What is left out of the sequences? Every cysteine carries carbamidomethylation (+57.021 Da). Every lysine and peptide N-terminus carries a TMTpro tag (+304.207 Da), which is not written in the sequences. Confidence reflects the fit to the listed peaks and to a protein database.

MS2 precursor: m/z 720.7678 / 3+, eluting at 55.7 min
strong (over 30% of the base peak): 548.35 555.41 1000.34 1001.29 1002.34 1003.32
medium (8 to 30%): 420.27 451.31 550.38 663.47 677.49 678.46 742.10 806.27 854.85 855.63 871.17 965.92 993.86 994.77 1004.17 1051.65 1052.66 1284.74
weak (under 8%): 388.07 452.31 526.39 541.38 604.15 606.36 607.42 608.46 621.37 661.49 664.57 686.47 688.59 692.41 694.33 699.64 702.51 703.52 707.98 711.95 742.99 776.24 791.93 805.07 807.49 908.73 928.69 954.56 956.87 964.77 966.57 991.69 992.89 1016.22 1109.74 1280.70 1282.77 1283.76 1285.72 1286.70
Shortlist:
  DSGLKPFEQVK [near certain, 99%]
Modified residues: only the fixed ones
Monoisotopic mass: 2159.2772 Da
Mass error: +2.0 ppm
Bonds covered: 6 of 10
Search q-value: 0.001
Protein: Long-chain-fatty-acid--CoA ligase 1 (ACSL1, P33121)
Location: 644-654
Precursor neutral mass: 2159.282 Da
Residues whose order the peaks leave open: S2-K5, F7-E8
Ions assigned:
420.27 → b1
451.31 → y1
452.31 → y1 isotope
526.39 → y6^2+
550.38 → y2
555.41 → b5^2+
677.49 → b4 or b7^2+
678.46 → y3
742.10 → b8^2+
806.27 → b9^2+
855.63 → b10^2+
871.17 → y10^2+
954.56 → y5
1051.65 → y6
1052.66 → y6 isotope
1109.74 → b5

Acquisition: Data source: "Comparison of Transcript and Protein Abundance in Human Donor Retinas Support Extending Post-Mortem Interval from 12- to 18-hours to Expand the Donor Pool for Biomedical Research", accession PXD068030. The sample originates from Homo sapiens. Sample conditions: material: retina (macular punch inferior to fovea); mixed in multiplex: post-mortem interval 12 h and 18 h, 7 donors; fraction: high pH fraction 30% acetonitrile. The enzyme used for digestion was trypsin. Instrument used: Orbitrap Eclipse. Fragmentation used: CID. Expect fragment mass errors of up to 0.5 m/z.